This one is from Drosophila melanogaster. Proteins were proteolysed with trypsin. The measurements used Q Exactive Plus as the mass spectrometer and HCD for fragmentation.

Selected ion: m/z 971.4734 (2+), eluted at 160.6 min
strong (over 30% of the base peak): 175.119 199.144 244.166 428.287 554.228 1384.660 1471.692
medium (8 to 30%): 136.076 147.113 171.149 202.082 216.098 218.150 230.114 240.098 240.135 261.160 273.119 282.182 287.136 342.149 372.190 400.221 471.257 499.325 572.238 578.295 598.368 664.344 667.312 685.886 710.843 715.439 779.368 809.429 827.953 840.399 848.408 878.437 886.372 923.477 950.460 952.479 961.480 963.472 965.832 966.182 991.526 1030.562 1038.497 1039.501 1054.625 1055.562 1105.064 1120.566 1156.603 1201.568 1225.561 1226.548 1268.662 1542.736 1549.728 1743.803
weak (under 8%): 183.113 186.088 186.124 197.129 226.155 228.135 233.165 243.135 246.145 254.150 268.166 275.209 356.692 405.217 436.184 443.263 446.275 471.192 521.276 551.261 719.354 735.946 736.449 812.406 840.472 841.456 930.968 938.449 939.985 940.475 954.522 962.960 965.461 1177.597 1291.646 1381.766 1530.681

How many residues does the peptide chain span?
It contains 17 residues.

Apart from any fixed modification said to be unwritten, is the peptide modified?
Yes, this peptide has N-ethylmaleimide on C7 and N-ethylmaleimide on C11.

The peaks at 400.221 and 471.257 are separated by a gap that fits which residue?
Gap 71.036: alanine (A), residue mass 71.037.

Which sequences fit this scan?
VVSNASC[Nethylmaleimide]TTNC[Nethylmaleimide]LAPLAK 0.99

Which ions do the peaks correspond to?
147.113 (y_1) | 171.149 (a_2) | 199.144 (b_2) | 218.150 (y_2) | 268.166 (b_3-18) | 273.119 (int. SNA) | 282.182 (int. LAP) | 372.190 (int. VSNA) | 400.221 (b_4) | 428.287 (y_4) | 443.263 (a_5) | 471.257 (b_5) | 499.325 (y_5) | 840.472 (y_7) | 962.960 (precursor-17(2+)) | 1055.562 (y_9) | 1156.603 (y_10) | 1384.660 (y_11) | 1471.692 (y_12) | 1542.736 (y_13) | 1743.803 (y_15)

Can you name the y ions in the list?
y1, y2, y4, y5, y7, y9, y10, y11, y12, y13 and y15.

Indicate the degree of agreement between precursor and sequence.
Calculation gives m/z 971.4741, hence an error of -0.7 ppm.

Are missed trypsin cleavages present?
No site was missed.

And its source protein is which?
Glyceraldehyde-3-phosphate dehydrogenase 2 (Gapdh2, P07487), residues 143 to 159 (other genes whose proteins hold it: 1).